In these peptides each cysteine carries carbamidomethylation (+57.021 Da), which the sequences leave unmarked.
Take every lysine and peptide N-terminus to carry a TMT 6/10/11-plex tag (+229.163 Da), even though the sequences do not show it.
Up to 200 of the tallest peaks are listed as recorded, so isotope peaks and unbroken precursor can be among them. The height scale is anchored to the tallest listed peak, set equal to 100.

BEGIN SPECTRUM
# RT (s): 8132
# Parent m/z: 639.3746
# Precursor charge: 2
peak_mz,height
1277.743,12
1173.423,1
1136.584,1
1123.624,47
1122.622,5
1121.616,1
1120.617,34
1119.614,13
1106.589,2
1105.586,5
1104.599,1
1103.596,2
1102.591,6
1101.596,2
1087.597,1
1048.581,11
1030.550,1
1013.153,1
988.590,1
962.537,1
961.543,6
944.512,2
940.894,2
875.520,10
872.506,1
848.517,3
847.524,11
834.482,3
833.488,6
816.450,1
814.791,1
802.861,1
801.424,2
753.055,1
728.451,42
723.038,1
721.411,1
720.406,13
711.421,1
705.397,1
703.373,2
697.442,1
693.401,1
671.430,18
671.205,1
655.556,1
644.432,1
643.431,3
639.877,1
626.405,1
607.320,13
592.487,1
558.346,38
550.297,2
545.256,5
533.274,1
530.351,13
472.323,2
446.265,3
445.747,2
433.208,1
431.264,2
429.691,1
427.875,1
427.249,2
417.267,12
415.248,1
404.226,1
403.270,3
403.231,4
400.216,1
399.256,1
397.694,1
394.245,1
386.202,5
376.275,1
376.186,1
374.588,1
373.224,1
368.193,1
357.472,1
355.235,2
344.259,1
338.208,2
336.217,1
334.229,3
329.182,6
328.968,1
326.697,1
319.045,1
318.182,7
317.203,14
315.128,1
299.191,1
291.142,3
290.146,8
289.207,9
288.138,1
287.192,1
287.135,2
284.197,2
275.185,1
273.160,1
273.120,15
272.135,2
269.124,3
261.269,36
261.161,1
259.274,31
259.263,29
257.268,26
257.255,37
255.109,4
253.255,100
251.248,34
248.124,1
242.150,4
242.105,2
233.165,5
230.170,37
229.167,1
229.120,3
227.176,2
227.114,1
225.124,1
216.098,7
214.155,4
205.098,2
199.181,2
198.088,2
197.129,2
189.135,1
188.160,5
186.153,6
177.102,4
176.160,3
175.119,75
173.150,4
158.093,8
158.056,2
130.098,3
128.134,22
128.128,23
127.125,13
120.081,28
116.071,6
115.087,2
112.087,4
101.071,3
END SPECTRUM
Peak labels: 101.071 imm(Q), 112.087 imm(R-NH3), 120.081 imm(F), 127.125 tag reporter, 128.128 tag reporter, 128.134 tag reporter, 158.093 y1-NH3, 175.119 y1, 230.170 tag ion, 272.135 y2-H2O, 273.120 y2-NH3, 284.197 internal-LLG, 289.207 a1, 290.146 y2, 317.203 b1, 318.182 internal-LGF, 355.235 internal-QLL, 376.186 internal-FID, 386.202 y3-NH3, 403.231 y3, 417.267 a2, 427.249 b2-H2O, 431.264 internal-LLGF, 433.208 internal-GFID, 530.351 a3, 533.274 y4-NH3, 550.297 y4, 558.346 b3, 607.320 y5, 643.431 a4, 644.432 a4 isotope, 671.430 b4, 703.373 y6-NH3, 711.421 b5-NH3, 720.406 y6, 721.411 y6 isotope, 728.451 b5, 833.488 y7, 847.524 a6, 875.520 b6, 944.512 y8-NH3, 961.543 y8, 1277.743 p
Shortlist: {"SQLLGFIDR": 0.99}
Formula: C55[13C]4H97N14[15N]O16; Calculated monoisotopic mass: 1276.7342 Da; Error: +0.3 ppm; Backbone bonds with an ion: 8 of 8; Protein: DNA replication licensing factor MCM7 (MCM7, A0A8B6GN57); Organism: Mytilus galloprovincialis; Neutral mass: 1276.735 Da

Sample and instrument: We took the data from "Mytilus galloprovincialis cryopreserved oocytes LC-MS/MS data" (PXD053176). The material is from Mytilus galloprovincialis. Protease: trypsin. Measurements were performed with LTQ Orbitrap Elite as the instrument.